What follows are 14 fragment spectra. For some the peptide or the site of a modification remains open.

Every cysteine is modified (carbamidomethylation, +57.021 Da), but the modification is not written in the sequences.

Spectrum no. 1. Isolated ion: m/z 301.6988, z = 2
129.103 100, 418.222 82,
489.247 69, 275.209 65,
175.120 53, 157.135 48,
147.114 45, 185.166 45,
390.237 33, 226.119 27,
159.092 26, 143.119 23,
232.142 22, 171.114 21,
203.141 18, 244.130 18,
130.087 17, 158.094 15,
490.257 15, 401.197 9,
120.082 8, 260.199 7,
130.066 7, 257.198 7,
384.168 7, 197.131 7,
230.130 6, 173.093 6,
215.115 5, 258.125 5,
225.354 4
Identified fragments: none
Likeliest peptide: none found

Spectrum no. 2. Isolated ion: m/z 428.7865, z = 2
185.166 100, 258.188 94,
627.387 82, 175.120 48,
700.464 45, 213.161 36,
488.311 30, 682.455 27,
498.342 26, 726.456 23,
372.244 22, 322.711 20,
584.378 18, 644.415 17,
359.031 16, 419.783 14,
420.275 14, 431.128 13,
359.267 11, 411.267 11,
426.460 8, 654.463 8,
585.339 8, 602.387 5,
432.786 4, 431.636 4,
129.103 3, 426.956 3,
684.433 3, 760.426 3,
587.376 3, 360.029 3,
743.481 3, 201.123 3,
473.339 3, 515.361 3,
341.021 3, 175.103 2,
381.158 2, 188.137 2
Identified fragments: 175.12 (y1), 185.17 (a2), 213.16 (b2), 258.19 (y4^2+), 322.71 (y5^2+), 372.24 (y6^2+), 419.78 (precursor-18^2+), 420.28 (precursor-17^2+), 498.34 (y4-17), 627.39 (y5-17), 644.42 (y5), 654.46 (a6), 682.46 (b6), 726.46 (y6-17), 743.48 (y6)
Likeliest peptide: LVEVLKR (confidence 25%) / something else (confidence 75%)

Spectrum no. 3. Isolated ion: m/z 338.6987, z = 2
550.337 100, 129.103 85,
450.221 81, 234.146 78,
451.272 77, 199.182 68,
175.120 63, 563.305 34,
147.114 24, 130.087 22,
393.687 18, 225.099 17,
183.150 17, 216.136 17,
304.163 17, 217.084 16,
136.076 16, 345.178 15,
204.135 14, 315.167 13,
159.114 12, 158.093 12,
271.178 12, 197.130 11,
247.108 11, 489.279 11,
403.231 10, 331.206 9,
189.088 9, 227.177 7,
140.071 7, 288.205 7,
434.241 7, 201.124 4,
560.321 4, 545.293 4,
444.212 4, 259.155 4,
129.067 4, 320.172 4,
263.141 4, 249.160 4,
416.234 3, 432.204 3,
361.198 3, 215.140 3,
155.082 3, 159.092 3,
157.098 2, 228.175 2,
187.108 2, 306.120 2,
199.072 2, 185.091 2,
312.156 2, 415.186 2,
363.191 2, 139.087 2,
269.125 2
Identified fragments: none
Likeliest peptide: no peptide assigned

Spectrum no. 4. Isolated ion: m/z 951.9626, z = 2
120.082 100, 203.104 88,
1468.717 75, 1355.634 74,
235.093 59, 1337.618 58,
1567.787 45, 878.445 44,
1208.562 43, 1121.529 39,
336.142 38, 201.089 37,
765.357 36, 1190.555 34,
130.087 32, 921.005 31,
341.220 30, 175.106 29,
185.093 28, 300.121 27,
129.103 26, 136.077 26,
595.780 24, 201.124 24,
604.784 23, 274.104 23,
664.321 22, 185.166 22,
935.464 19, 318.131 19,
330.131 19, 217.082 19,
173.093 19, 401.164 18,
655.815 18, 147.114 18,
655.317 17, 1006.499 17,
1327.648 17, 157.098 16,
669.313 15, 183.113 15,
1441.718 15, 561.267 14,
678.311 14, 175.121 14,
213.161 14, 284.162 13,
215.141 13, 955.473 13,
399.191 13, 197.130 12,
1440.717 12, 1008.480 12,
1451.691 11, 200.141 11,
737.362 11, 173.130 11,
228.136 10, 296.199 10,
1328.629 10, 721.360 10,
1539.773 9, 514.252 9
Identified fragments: none
Likeliest peptide: no confident match

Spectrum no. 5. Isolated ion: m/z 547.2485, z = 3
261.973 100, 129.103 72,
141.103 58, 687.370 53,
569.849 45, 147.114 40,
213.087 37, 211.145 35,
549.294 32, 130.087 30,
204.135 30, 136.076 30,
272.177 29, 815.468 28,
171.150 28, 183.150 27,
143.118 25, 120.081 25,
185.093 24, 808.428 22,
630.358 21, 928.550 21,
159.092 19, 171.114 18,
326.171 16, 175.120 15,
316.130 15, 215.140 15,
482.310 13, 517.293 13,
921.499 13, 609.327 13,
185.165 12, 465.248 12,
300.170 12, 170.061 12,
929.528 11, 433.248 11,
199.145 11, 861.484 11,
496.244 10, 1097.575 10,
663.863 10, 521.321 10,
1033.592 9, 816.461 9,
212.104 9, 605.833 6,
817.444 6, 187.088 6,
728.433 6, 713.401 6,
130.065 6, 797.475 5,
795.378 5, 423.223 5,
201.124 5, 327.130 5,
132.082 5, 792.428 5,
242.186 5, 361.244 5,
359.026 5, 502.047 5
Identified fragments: none
Likeliest peptide: unassigned

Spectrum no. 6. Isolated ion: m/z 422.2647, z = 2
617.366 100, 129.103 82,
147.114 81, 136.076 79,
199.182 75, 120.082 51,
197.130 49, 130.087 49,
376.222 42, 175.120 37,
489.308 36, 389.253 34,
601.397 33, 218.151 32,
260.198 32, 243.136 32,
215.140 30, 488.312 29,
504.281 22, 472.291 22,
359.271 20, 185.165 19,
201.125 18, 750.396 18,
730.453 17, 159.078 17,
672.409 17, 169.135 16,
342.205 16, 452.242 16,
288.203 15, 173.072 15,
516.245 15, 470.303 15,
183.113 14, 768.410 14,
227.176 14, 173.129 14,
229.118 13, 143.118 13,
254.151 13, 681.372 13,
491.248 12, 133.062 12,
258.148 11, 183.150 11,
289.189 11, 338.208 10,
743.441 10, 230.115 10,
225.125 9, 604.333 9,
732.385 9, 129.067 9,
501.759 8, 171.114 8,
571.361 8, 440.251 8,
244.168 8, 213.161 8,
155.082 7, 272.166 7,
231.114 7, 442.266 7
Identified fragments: 129.10 (y1-18), 130.09 (y1-17), 147.11 (y1), 215.14 (a2), 225.13 (b2-18), 243.14 (b2), 260.20 (y2), 338.21 (b3-18), 342.21 (int LEV), 359.27 (y3), 470.30 (y4-18), 488.31 (y4), 601.40 (y5)
Likeliest peptide: ELLEVLK (confidence 85%) / something else (confidence 15%)
Intensity explained: 29% | Backbone bonds with an ion: 5 of 6

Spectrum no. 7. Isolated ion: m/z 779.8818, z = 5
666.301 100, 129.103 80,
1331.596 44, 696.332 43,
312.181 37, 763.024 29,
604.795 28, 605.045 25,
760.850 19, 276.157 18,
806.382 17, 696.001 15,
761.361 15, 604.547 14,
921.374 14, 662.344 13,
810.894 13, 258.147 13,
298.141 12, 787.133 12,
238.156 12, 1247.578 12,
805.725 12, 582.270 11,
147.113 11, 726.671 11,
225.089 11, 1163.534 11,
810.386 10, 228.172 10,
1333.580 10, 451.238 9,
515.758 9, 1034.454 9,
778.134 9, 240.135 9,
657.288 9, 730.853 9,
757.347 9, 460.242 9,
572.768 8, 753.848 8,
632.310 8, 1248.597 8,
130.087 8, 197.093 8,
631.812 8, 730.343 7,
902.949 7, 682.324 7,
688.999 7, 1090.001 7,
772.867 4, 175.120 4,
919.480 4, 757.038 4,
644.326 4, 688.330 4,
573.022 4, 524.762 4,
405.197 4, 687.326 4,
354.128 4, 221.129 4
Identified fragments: none
Likeliest peptide: unidentified

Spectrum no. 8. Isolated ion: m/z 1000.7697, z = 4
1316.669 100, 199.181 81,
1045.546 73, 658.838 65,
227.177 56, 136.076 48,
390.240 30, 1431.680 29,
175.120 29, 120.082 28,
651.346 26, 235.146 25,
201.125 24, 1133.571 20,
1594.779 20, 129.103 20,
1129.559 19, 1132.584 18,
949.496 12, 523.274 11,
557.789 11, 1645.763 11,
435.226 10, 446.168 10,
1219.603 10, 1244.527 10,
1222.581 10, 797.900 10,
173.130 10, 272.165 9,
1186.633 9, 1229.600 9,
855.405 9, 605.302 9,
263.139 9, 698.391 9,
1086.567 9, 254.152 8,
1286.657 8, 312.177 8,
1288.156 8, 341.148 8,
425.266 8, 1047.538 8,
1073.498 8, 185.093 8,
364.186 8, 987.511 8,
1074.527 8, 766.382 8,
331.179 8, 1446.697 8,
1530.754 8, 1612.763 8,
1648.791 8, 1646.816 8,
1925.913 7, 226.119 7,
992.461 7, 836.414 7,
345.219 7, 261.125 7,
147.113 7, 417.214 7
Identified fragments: 136.08 (Y immonium), 173.13 (int VT-28), 175.12 (y1), 185.09 (int PS), 199.18 (a2), 201.13 (int VT), 227.18 (b2), 235.15 (int YV-28), 254.15 (y4-17^2+), 263.14 (int YV), 312.18 (y2), 364.19 (int YVT), 390.24 (b3), 425.27 (y3), 435.23 (int YVTA), 523.27 (y9^2+), 557.79 (y10-18^2+), 658.84 (y12^2+), 698.39 (y6), 1045.55 (y9), 1132.58 (y10), 1219.60 (y11), 1316.67 (y12), 1431.68 (y13), 1530.75 (y14), 1645.76 (y15)
Likeliest peptide: LIYVTAVYTGTGIDKPDYLATVDVDPSSPSYSSVIHR (confidence 90%)
Intensity explained: 64% | Backbone bonds with an ion: 13 of 36

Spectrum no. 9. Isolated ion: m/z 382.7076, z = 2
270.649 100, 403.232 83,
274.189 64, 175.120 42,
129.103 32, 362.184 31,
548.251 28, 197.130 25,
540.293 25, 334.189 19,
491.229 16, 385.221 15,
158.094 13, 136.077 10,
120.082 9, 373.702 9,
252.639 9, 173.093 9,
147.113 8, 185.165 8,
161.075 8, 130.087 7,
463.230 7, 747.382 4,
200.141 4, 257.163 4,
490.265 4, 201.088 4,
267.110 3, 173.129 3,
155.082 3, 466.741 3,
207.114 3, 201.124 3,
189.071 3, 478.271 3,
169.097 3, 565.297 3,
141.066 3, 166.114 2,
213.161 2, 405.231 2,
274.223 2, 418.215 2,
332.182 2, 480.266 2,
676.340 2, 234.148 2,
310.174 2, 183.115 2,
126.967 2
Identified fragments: none
Likeliest peptide: no reliable match

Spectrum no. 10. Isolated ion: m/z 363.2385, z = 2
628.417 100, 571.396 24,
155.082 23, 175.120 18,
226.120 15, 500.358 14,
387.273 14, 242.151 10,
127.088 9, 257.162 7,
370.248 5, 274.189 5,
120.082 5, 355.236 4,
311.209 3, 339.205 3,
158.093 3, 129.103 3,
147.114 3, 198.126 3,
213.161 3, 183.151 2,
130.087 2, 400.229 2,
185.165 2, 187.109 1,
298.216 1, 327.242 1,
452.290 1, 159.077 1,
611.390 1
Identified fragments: none
Likeliest peptide: not identified

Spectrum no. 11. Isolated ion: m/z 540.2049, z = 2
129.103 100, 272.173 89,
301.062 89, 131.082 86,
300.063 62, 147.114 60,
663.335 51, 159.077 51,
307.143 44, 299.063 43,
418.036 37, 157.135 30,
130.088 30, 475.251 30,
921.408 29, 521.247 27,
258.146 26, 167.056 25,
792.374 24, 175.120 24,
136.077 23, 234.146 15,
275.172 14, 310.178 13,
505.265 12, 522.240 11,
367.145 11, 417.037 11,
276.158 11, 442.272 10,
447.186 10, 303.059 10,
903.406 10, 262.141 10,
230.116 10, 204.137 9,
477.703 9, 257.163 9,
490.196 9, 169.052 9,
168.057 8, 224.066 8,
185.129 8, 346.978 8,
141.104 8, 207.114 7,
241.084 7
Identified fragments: none
Likeliest peptide: not identified

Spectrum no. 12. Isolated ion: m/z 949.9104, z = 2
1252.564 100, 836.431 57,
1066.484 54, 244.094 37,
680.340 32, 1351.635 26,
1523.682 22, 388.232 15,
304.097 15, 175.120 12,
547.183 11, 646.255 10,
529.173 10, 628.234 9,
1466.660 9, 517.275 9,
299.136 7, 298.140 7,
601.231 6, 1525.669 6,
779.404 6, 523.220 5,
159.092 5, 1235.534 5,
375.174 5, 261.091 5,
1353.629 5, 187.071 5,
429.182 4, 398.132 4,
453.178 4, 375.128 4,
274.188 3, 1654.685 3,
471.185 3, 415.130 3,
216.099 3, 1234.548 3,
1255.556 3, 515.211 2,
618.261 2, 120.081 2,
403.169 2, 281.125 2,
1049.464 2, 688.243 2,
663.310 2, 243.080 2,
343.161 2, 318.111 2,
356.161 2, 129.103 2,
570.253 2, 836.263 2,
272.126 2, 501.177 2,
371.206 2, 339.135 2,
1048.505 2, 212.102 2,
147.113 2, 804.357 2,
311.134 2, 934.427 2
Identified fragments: none
Likeliest peptide: no peptide assigned

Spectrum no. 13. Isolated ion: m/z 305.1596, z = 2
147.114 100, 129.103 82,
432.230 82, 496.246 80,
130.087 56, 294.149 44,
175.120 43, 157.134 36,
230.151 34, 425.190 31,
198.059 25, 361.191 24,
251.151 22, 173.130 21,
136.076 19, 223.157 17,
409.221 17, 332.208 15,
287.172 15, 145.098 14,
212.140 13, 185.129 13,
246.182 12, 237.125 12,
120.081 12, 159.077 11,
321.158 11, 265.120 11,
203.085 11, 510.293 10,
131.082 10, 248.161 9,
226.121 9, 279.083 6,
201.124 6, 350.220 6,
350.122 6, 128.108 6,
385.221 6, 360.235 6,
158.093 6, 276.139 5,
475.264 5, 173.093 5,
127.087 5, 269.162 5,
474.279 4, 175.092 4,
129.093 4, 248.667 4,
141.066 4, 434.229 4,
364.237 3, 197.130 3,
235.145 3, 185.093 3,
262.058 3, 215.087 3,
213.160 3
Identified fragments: none
Likeliest peptide: unidentified

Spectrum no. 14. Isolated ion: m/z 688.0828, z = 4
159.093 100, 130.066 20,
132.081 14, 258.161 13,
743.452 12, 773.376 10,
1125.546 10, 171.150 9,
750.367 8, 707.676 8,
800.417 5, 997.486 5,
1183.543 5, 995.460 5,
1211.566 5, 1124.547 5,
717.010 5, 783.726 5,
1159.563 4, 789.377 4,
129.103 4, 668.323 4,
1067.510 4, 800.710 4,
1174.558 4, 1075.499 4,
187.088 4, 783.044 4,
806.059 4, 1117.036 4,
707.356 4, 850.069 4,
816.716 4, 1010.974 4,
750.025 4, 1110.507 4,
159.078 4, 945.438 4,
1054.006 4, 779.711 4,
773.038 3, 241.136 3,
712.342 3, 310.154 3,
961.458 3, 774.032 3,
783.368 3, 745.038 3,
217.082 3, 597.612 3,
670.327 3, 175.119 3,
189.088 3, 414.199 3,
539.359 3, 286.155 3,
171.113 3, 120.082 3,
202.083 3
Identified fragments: none
Likeliest peptide: no confident match

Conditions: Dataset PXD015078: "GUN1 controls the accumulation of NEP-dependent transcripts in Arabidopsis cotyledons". Source species: Arabidopsis thaliana. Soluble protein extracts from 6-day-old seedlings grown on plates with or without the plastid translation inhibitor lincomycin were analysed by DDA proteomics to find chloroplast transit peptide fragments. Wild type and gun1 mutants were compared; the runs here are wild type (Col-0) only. Protein digestion was performed with trypsin. Instrument | Q Exactive.